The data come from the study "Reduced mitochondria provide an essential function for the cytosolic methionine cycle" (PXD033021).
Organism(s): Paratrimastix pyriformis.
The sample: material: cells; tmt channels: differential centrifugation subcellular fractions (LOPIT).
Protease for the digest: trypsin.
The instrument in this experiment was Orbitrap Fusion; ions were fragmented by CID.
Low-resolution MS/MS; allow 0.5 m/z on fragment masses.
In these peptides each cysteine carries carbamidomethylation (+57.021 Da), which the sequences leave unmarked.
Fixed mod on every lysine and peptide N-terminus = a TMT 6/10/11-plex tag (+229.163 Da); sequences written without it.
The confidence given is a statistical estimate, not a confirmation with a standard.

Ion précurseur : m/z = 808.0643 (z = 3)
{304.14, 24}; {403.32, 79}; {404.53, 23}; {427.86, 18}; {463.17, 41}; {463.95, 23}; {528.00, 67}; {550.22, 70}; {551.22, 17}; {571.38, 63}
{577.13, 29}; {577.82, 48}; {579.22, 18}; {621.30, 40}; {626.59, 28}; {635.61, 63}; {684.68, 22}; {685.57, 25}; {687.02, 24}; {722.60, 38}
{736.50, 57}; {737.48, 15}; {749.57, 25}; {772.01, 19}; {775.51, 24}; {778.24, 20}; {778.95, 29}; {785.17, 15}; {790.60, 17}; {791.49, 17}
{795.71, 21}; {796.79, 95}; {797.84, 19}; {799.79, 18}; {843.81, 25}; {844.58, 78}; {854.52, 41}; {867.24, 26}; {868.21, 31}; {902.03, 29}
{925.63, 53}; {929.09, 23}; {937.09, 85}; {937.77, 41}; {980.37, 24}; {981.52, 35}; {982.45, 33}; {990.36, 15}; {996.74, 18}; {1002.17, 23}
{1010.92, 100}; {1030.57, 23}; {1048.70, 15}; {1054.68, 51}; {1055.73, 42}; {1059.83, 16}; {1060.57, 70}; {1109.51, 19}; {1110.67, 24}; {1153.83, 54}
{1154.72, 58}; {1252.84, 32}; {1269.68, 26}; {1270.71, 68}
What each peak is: 304.14 = y_2 +ER; 403.32 = y_3 +V; 550.22 = y_4 +F; 621.30 = y_5 +A; 736.50 = y_6 +D; 867.24 = y_7 +M; 981.52 = y_8 +N; 1109.51 = y_9 +Q; 1269.68 = y_10 +C; 635.61 = y_10 2+; 684.68 = y_11 2+ +V; 749.57 = y_12 2+ +E; 785.17 = y_13 2+ +A; 571.38 = b_3 +IDL; 854.52 = b_5 +PW; 925.63 = b_6 +A; 1054.68 = b_7 +E; 1153.83 = b_8 +V; 937.09 = b_14 2+; 1010.92 = b_15 2+ +F; 551.22 = y_4 isotope; 737.48 = y_6 isotope; 1055.73 = b_7 isotope
Proposed peptide: IDLPWAEVCQNMDAFVER [0.99]
Theoretical neutral mass: 2421.1660 Da
Precursor error: +2.1 ppm
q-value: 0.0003
Source protein: Uncharacterized protein (PAPYR_738, A0ABQ8UZC0)
Position in protein: 255-272
Taxon: Paratrimastix pyriformis
Order not fixed by the main ion series: I1-L3, P4-W5, E17-R18